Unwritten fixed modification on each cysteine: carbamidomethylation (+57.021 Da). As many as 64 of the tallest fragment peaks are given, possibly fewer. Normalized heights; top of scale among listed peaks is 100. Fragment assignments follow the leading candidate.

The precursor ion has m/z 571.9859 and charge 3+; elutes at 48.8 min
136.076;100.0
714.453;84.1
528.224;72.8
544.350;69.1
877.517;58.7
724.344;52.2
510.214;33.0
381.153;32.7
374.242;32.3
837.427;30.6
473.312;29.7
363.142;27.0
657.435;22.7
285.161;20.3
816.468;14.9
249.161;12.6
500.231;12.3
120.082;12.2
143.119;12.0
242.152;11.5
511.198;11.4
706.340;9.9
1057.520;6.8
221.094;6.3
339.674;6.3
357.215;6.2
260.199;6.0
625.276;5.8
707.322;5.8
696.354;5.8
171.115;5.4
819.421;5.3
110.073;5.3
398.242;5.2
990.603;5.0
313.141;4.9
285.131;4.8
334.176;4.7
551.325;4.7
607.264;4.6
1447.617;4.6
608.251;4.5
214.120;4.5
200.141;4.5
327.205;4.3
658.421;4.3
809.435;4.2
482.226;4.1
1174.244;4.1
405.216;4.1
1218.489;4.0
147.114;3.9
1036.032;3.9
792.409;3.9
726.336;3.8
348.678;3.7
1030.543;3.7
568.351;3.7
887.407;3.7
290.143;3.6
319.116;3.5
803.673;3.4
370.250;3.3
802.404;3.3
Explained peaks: {"147.11": "y1 +K", "260.20": "y2 +I", "374.24": "y3 +N", "473.31": "y4 +V", "544.35": "y5 +A", "657.44": "y6 +I", "714.45": "y7 +G", "877.52": "y8 +Y", "990.60": "y9 +I", "381.15": "b3 +ENH", "528.22": "b4 +F", "625.28": "b5 +P", "313.14": "b5²⁺", "724.34": "b6 +V", "837.43": "b7 +I", "1057.52": "b9 +YG", "357.22": "y3-NH3", "363.14": "b3-H2O", "510.21": "b4-H2O", "511.20": "b4-NH3", "607.26": "b5-H2O", "608.25": "b5-NH3", "706.34": "b6-H2O", "707.32": "b6-NH3", "819.42": "b7-H2O", "500.23": "a4", "696.35": "a6", "809.44": "a7", "143.12": "GI-CO internal", "171.12": "GI internal", "214.12": "VN internal", "221.09": "YG internal", "242.15": "GIA internal", "327.21": "VNI internal", "334.18": "IYG internal", "398.24": "IAVN internal", "405.22": "YGIA internal", "110.07": "imm. H", "120.08": "imm. F", "136.08": "imm. Y"}
First choice: ENHFPVIYGIAVNIK (99%)
Mods: none; Mass error: +6.3 ppm; Intensity explained: 86%; Cleavages seen: 12 of 14; Protein: Protein N-terminal asparagine amidohydrolase (NTAN1, Q96AB6); Location: 171-185

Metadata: The origin of the sample is Homo sapiens. The method of fragmentation was HCD.